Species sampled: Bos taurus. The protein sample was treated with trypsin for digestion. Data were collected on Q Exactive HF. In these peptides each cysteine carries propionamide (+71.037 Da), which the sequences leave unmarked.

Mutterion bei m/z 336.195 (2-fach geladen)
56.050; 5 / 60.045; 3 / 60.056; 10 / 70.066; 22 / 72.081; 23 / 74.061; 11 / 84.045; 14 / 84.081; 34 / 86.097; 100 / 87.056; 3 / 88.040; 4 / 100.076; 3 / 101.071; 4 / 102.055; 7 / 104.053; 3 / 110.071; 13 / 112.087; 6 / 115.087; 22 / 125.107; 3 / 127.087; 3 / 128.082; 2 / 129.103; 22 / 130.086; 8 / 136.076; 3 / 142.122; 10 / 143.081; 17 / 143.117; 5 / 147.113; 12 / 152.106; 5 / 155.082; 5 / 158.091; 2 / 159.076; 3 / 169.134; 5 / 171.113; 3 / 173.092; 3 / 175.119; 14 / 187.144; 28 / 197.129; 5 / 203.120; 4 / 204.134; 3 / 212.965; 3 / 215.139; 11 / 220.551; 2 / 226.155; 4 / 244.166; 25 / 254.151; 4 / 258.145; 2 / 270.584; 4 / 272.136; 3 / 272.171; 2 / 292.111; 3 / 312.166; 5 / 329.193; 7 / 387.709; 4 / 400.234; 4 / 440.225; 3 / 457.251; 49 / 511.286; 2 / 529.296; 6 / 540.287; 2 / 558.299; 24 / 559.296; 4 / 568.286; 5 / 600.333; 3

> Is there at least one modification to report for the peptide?
No.

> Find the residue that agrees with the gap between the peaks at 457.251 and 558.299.
Observed 101.048, residue mass 101.048, matched to threonine (T).

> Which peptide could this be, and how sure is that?
* LTGAGPR [0.99]

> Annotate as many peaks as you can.
86.10 -> Imm-L/I; 457.25 -> y5; 187.14 -> a2; 244.17 -> a3; 558.30 -> y6; 70.07 -> Imm-P; 175.12 -> y1; 74.06 -> Imm-T; 215.14 -> b2; 329.19 -> y3; 112.09 -> Imm-R-17; 155.08 -> GP internal; 197.13 -> b2-18; 312.17 -> y3-17; 400.23 -> y4; 254.15 -> b3-18; 127.09 -> GP-28 internal; 159.08 -> TG internal; 440.23 -> y5-17; 272.17 -> y2; 158.09 -> y1-17; 540.29 -> y6-18

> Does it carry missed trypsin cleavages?
None were missed.

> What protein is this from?
Carnosine synthase 1 (CARNS1, A0AAA9TNE9), residues 817 to 823 (other genes whose proteins hold it: 1).

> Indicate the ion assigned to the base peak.
That's Imm-L/I at m/z 86.097, in other words the immonium ion of leucine or isoleucine.

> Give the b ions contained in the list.
b2.